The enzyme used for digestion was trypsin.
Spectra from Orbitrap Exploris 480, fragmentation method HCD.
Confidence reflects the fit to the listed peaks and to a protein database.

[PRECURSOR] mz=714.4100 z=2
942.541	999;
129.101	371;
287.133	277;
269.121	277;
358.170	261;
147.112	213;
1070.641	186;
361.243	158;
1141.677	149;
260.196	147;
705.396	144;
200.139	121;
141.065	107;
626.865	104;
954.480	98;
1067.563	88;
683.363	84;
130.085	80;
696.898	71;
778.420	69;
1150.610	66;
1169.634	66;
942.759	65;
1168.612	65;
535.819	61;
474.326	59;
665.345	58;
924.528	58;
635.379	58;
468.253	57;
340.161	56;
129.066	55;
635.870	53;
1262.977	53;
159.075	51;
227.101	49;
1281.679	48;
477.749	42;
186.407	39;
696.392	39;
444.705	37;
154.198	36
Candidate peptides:
1) GTQAKPELEITLK (confidence 99%)
Share of listed intensity explained: 86%
Bond coverage: 8 of 12
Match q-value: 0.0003
Fragment assignments:
- 942.541: y(8)
- 129.101: y(1)-H2O
- 287.133: b(3)
- 269.121: b(3)-H2O
- 358.170: b(4)
- 147.112: y(1)
- 1070.641: y(9)
- 361.243: y(3)
- 1141.677: y(10)
- 260.196: y(2)
- 705.396: parent-H2O^2
- 200.139: internal-AK
- 141.065: b(2)-H2O
- 626.865: y(11)-NH3^2
- 954.480: b(9)
- 1067.563: b(10)
- 130.085: y(1)-NH3
- 1150.610: b(11)-H2O
- 1168.612: b(11)
- 535.819: y(9)^2
- 474.326: y(4)
- 924.528: y(8)-H2O
- 635.379: y(11)^2
- 468.253: b(5)-H2O
- 340.161: b(4)-H2O
- 159.075: b(2)
- 227.101: internal-PE
- 1281.679: b(12)
- 477.749: b(9)^2